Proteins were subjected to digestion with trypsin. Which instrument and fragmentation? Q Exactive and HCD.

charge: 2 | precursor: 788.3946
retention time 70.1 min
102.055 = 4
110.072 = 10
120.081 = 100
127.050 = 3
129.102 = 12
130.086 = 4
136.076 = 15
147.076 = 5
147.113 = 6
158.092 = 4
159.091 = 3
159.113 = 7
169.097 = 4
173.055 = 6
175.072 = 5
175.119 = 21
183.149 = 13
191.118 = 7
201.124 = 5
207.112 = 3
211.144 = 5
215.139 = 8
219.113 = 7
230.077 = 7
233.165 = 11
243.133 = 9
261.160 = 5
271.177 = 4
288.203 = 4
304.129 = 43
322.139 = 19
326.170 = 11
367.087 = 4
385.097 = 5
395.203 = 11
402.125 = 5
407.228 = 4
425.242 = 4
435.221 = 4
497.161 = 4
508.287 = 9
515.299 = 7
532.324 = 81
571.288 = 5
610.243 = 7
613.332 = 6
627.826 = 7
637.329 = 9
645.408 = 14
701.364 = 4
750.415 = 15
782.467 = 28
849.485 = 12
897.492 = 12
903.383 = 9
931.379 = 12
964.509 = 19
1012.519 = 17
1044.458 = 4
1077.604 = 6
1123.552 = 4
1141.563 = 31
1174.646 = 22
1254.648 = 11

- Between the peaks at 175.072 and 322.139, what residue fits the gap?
  Observed 147.067, residue mass 147.068, matched to phenylalanine (F).

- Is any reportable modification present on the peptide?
  No, none to report.

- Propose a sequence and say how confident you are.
  - SSFIEDDHIPFLR (high, 99%)

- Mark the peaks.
  120.08 = immonium F; 532.32 = y4; 304.13 = b3-H2O; 1141.56 = y9; 782.47 = y6; 175.12 = y1; 322.14 = b3; 1012.52 = y8; 645.41 = y5; 183.15 = int. IP-CO; 897.49 = y7; 931.38 = b8; 233.17 = int. FI-CO; 1254.65 = y10; 110.07 = immonium H; 243.13 = int. IE; 903.38 = a8; 215.14 = int. IE-CO; 515.30 = y4-NH3; 627.83 = y10(2+); 175.07 = b2; 571.29 = y9(2+); 211.14 = int. IP; 261.16 = int. FI; 147.08 = a2; 1044.46 = b9; 1123.55 = y9-H2O; 701.36 = y11(2+); 158.09 = y1-NH3; 435.22 = b4; 288.20 = y2; 497.16 = int. EDDH; 102.06 = immonium E; 407.23 = a4; 271.18 = y2-NH3

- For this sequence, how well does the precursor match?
  The theoretical m/z is 788.3937, which gives an error of +1.1 ppm.

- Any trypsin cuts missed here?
  No missed sites.

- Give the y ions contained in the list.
  y1, y2, y4, y5, y6, y7, y8, y9, y10 and y11.